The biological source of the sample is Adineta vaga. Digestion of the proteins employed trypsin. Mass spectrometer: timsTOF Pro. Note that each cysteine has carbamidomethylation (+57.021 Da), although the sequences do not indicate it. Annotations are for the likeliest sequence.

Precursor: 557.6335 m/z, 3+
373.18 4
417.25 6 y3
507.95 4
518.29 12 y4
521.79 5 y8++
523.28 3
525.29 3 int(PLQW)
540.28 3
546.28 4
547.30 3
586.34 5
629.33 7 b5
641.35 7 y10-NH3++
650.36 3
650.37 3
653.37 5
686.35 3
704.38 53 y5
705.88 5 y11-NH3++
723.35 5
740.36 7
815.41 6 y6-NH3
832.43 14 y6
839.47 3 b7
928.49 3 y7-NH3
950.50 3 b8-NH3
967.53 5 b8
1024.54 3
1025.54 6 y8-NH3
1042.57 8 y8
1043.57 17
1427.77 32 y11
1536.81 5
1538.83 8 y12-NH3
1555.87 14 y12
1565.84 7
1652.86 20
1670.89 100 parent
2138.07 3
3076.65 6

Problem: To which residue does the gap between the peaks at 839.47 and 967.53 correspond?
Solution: The gap comes to 128.06. The residue that fits is glutamine (Q), residue mass 128.06.

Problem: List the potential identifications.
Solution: DKEQKPLQWTIER
P(correct): 95%
Other possibilities: -

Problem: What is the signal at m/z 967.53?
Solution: mz=967.53; ion=b8; description=the first 8 residues (DKEQKPLQ), charge 1+

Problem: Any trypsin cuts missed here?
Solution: 1, located after K2.

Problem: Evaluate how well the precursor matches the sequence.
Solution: Theory gives m/z 557.6335; the error is then -0.1 ppm.